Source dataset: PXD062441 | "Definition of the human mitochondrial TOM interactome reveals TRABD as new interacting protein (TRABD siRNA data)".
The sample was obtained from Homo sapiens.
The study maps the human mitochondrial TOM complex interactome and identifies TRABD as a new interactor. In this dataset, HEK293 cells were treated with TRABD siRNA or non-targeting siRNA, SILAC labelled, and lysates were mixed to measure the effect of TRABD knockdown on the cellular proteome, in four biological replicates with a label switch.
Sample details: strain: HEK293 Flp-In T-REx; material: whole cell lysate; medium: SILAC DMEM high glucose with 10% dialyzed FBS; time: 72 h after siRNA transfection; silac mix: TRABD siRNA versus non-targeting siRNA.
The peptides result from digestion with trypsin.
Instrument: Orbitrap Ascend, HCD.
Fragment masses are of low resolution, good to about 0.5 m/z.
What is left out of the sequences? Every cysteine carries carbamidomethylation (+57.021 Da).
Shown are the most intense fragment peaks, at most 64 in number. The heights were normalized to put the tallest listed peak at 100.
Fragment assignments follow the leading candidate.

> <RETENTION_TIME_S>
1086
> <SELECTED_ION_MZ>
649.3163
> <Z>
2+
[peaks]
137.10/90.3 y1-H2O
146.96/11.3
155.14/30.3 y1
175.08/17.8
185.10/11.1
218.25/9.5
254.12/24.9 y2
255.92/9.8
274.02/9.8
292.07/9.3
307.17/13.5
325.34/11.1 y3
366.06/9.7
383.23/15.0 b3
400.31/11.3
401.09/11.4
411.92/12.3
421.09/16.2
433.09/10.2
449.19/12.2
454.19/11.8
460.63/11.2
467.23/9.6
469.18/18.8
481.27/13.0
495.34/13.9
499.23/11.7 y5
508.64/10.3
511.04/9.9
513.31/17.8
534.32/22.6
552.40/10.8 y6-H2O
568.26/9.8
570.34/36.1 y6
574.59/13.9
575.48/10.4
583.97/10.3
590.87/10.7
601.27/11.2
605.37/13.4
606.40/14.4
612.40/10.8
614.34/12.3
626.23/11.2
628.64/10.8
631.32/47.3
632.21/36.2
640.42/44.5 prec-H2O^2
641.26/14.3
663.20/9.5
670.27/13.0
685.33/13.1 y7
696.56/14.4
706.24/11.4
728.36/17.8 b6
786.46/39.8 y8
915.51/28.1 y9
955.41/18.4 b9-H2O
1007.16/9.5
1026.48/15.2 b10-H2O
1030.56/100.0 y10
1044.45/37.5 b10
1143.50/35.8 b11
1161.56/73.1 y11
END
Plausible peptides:
#1 K[+8.0142]MDETDASSAVK[+8.0142] | 99%
Mass error: -1.7 ppm | Matched intensity: 52% | Taxon: Homo sapiens | Order not shown by the fragments: none